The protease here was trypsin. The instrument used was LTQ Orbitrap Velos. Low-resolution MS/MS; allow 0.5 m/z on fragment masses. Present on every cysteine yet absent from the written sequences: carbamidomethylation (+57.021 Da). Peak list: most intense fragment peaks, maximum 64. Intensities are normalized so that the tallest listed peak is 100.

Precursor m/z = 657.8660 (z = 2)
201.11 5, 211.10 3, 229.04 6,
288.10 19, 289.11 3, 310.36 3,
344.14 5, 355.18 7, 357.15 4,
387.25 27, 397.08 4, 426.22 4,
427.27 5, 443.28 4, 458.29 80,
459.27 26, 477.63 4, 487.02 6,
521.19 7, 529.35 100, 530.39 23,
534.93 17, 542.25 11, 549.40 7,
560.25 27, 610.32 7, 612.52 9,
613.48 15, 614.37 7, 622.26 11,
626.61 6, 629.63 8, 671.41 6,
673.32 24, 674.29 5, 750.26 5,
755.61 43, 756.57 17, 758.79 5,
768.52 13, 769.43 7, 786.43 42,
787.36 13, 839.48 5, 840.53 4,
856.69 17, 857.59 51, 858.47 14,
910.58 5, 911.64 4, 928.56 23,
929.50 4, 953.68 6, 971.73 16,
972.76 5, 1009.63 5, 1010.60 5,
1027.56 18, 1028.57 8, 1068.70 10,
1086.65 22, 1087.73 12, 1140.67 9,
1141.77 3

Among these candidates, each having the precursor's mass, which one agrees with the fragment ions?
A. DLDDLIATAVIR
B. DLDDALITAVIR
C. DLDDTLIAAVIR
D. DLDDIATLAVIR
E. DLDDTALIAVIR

C.

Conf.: 99%
Peak identities:
ion	m/z
a2	201.11
b2-H2O	211.10
b2	229.04
y2	288.10
b3	344.14
y3	387.25
y4	458.29
y5	529.35
y5 M+1	530.39
y10-H2O++	534.93
b5-H2O	542.25
b5	560.25
b6	673.32
b6 M+1	674.29
y7	755.61
y7 M+1	756.57
b7-H2O	768.52
b7-H2O M+1	769.43
b7	786.43
b7 M+1	787.36
y8	856.69
b8	857.59
b8 M+1	858.47
b9-H2O	910.58
b9	928.56
b9 M+1	929.50
y9-H2O	953.68
y9	971.73
y9 M+1	972.76
b10-H2O	1009.63
b10	1027.56
b10 M+1	1028.57
y10-H2O	1068.70
y10	1086.65
y10 M+1	1087.73
b11	1140.67
b11 M+1	1141.77